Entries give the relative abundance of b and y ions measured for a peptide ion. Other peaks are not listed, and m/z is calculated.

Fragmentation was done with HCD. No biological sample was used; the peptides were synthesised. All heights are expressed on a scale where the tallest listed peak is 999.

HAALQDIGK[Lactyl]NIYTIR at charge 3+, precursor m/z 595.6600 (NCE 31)
175.119	433	y1
209.103	284	b2
261.145	64	b5^2
280.140	170	b3
288.203	104	y2
318.659	62	b6^2
389.251	292	y3
393.224	193	b4
490.282	129	y7^2
503.769	17	b9^2
521.283	234	b5
552.314	999	y4
617.333	130	b11^2
636.310	941	b6
665.398	212	y5
749.388	268	b13^2
749.394	268	b7
779.441	806	y6
805.930	3	b14^2
824.457	159	y14^2
979.557	222	y7
1006.532	100	b9
1036.579	702	y8
1120.575	136	b10
1149.663	25	y9
1233.659	22	b11
1264.690	8	y10

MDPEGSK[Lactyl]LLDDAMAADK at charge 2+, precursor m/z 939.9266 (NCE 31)
147.113	284	y1
247.075	192	b2
262.140	325	y2
333.177	296	y3
344.127	75	b3
404.214	380	y4
530.192	89	b5
535.254	241	y5
606.292	254	y6
617.224	61	b6
631.818	20	y11^2
637.284	16	b11^2
703.845	18	y13^2
721.319	234	y7
738.323	39	b13^2
816.893	999	y15^2
817.340	75	b7
836.345	327	y8
874.406	60	y16^2
930.424	155	b8
949.430	612	y9
1043.508	18	b9
1062.514	403	y10
1262.630	185	y11
1273.562	6	b11
1349.662	127	y12
1406.683	391	y13
1535.726	22	y14
1632.779	55	y15
1747.805	12	y16

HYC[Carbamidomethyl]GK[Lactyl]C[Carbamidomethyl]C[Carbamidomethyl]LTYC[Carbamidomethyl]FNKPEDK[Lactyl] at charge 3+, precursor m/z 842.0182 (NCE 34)
110.071	205	y1^2
219.134	253	y1
301.130	243	b2
334.161	334	y2
560.256	999	y4
688.351	382	y5
802.394	237	y6
949.463	341	y7

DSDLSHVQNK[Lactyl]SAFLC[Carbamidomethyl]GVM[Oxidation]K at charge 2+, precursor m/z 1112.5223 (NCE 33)
147.113	209	y1
294.148	842	y2
318.093	340	b3
393.217	81	y3
431.177	88	b4
450.238	283	y4
518.209	131	b5
598.781	128	b10^2
655.268	999	b6
677.815	72	b12^2
754.337	911	b7
882.395	393	b8
996.438	261	b9
1196.554	393	b10
1283.586	203	b11
1354.623	341	b12
1501.692	393	b13
1614.776	188	b14

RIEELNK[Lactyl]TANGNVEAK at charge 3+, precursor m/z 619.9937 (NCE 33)
147.113	184	y1
218.150	320	y2
270.192	83	b2
347.193	228	y3
399.235	207	b3
446.261	140	y4
452.230	8	y9^2
478.264	774	b7^2
528.278	567	b4
528.788	91	b8^2
552.288	15	y10^2
560.304	77	y5
609.310	23	y11^2
617.325	478	y6
641.362	523	b5
649.839	28	b11^2
731.368	815	y7
755.405	943	b6
756.394	364	b13^2
802.405	999	y8
820.916	13	b14^2
903.453	688	y9
955.521	322	b7
1056.568	98	b8
1103.569	119	y10
1127.605	71	b9
1217.612	17	y11
1412.713	13	b12

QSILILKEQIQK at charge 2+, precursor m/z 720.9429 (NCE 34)
147.113	672	y1
216.098	102	b2
275.171	42	y2
329.182	498	b3
442.266	315	b4
516.314	999	y4
527.319	51	b9^2
555.350	176	b5
645.357	60	y5
1053.630	43	b9

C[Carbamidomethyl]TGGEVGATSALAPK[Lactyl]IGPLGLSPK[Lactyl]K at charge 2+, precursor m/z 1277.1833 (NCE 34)
147.113	10	y1
319.107	85	b3
347.229	79	y2
376.129	51	b4
444.282	442	y3
531.314	243	y4
644.398	35	y5
661.261	95	b7
701.419	185	y6
911.538	177	y17^2
911.556	177	y8
968.578	627	y9
1081.662	199	y10
1281.778	51	y11
1378.830	999	y12
1449.868	378	y13
1562.952	122	y14
1633.989	66	y15
1721.021	72	y16
1822.068	61	y17
1950.127	73	y19

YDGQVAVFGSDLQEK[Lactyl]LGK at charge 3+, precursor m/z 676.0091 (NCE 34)
147.113	488	y1
204.134	999	y2
279.098	371	b2
317.218	682	y3
464.178	395	b4
517.334	496	y4
563.246	206	b5
634.283	349	b6
646.377	863	y5
733.352	281	b7
774.436	766	y6
887.520	351	y7
1002.547	382	y8
1089.579	278	y9
1146.600	640	y10
1293.668	239	y11